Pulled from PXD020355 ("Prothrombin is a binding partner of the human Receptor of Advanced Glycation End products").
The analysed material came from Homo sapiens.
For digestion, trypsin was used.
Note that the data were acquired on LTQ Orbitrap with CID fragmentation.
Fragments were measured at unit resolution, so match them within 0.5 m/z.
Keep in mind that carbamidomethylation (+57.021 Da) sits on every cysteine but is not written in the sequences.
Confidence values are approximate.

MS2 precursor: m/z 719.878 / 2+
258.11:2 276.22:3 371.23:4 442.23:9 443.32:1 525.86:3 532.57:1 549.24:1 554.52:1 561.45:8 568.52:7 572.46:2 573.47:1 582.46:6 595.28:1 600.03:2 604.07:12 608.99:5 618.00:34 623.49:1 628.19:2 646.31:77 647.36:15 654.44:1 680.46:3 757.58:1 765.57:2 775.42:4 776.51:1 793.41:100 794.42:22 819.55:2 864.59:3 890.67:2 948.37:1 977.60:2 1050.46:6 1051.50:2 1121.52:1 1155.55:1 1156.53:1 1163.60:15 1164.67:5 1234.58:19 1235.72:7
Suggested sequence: LAVTTHGLPCLAW (prob. 0.99)
Modifications: only the fixed ones; Formula: C66H103N17O17S; Calculated monoisotopic mass: 1437.7439 Da; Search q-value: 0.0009; From protein: Prothrombin (F2, P00734); Taxon: Homo sapiens; Cleavage: one end was not made by the enzyme; Order not shown by the fragments: L1-G7
Assigned peaks: {"276.22": "y2", "371.23": "y3-H2O", "525.86": "b10++", "549.24": "y4", "582.46": "b11++", "618.00": "b12++", "646.31": "y5", "647.36": "y5 isotope", "680.46": "b7", "775.42": "b8-H2O", "776.51": "b8-H2O isotope", "793.41": "b8", "794.42": "b8 isotope", "1050.46": "b10", "1051.50": "b10 isotope", "1163.60": "b11", "1164.67": "b11 isotope", "1234.58": "b12", "1235.72": "b12 isotope"}